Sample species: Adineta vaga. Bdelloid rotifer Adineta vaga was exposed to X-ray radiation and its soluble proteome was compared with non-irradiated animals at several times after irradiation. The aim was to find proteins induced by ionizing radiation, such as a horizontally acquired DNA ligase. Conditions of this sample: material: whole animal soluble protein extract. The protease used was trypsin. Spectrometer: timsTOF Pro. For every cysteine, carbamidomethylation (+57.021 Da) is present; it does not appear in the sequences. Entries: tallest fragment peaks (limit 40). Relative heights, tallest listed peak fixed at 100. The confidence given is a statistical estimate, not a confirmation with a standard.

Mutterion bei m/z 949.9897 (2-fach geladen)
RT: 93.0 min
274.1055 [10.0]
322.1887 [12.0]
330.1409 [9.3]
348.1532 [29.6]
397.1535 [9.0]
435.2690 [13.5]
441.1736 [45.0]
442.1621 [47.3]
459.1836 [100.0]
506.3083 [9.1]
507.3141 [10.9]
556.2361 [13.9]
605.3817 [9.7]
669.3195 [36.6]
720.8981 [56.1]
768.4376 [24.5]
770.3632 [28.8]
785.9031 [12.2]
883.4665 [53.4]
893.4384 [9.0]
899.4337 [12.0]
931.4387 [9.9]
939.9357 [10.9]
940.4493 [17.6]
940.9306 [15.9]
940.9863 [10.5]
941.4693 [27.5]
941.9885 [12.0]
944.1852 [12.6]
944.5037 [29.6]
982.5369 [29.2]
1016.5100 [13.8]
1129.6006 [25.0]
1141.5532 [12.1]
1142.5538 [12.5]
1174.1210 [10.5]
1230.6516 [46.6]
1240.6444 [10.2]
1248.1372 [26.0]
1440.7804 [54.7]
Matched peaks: {"274.1055": "b3", "322.1887": "y2", "435.2690": "y3", "441.1736": "b5-H2O", "442.1621": "b5-NH3", "459.1836": "b5", "506.3083": "y4", "556.2361": "b6", "605.3817": "y5", "669.3195": "b7", "720.8981": "y12++", "768.4376": "y6", "770.3632": "b8", "883.4665": "y7", "899.4337": "b9-H2O", "940.9863": "p-H2O++", "941.4693": "p-NH3++", "982.5369": "y8", "1016.5100": "b10", "1129.6006": "y9", "1230.6516": "y10", "1440.7804": "y12"}
Proposed peptides:
1. TGDGQPITFVDYVAIFR [high, 99%]
PTMs: none
Chemical formula: C88H131N21O26
Mass error: +3.9 ppm
Observed mass: 1897.965 Da
Order not fixed by the main ion series: T1-D3, G4-Q5, F16-R17